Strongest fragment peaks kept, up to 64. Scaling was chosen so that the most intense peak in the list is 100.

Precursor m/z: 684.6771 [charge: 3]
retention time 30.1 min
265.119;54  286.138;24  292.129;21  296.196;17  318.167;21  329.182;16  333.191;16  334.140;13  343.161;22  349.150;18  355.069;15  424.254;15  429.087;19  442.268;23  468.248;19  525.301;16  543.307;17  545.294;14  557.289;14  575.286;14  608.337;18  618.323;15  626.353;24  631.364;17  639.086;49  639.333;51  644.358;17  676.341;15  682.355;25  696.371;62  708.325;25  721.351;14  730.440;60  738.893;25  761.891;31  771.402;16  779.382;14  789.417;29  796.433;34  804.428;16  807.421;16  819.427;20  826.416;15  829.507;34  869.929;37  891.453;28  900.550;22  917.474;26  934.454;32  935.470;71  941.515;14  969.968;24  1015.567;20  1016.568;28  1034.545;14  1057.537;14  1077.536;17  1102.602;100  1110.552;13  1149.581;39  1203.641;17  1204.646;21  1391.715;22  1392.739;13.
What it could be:
  IAESEMPALMAIREEYAK (prob. 90%)
Mods: none
Elemental formula: C89H146N22O29S2
Monoisotopic mass: 2051.0067 Da
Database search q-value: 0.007
Protein: Adenosylhomocysteinase (ahcY, Q1CY84)
Protein positions: 29-46
Organism: Myxococcus xanthus
Ion assignments: y12^2 (696.371); y11-NH3^2 (639.333); y15^2 (869.929); y16^2 (934.454); y13^2 (761.891); y7-NH3 (891.453); y17^2 (969.968); y14^2 (826.416); y9 (1110.552)
Another precursor seems to contribute: YTSDAVVEEILK, charge 2, m/z 683.86; its peaks: b2 (265.119); y5 (631.364); y7 (829.507); y9 (1015.567); y10 (1102.602); y11 (1203.641)

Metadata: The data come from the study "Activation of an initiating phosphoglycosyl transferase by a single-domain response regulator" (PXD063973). In terms of species, the sample is from Myxococcus xanthus DK 1622. Experimental condition: strain: DK1622 background; material: cells. Proteolysis was carried out with trypsin. Which instrument and fragmentation? Orbitrap Exploris 480 and HCD.